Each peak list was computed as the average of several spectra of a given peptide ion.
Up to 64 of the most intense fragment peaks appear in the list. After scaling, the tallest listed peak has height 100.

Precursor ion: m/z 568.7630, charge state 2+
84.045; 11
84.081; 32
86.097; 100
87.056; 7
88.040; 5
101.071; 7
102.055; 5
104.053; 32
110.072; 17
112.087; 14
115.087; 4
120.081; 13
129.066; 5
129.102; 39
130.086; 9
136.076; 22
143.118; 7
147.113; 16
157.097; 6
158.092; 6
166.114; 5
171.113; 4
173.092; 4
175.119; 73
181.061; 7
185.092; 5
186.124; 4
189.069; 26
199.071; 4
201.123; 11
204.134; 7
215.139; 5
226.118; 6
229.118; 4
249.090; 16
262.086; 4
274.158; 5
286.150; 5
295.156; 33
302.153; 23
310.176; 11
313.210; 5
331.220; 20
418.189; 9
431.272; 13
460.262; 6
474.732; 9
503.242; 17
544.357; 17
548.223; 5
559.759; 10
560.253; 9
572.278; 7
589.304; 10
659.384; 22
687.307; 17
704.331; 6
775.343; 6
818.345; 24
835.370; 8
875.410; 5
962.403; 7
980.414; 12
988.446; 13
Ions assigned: 175.119 y1 +R, 331.220 y2 +R, 460.262 y3 +E, 589.304 y4 +E, 295.156 y4^2, 704.331 y5 +D, 835.370 y6 +M, 418.189 y6^2, 474.732 y7^2 +I, 503.242 y8^2 +G, 189.069 b2 +MG, 302.153 b3 +I, 548.223 b5 +MD, 962.403 b8 +EER, 158.092 y1-17, 313.210 y2-18, 572.278 y4-17, 286.150 y4-18^2, 687.307 y5-17, 818.345 y6-17, 988.446 y8-17, 274.158 a3, 559.759 precursor-18^2, 560.253 precursor-17^2, 143.118 internal GI-28, 171.113 internal GI, 84.045 immonium E-18, 86.097 immonium L/I, 88.040 immonium D, 102.055 immonium E, 104.053 immonium M, 112.087 immonium R-17
First choice: MGIMDEERR
Reliability: 99%
PTMs: none | Theoretical neutral mass: 1135.5114 Da | Share of listed intensity explained: 60% | Organism: Escherichia coli

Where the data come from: The sample originates from Escherichia coli. Spectra were acquired by HCD fragmentation.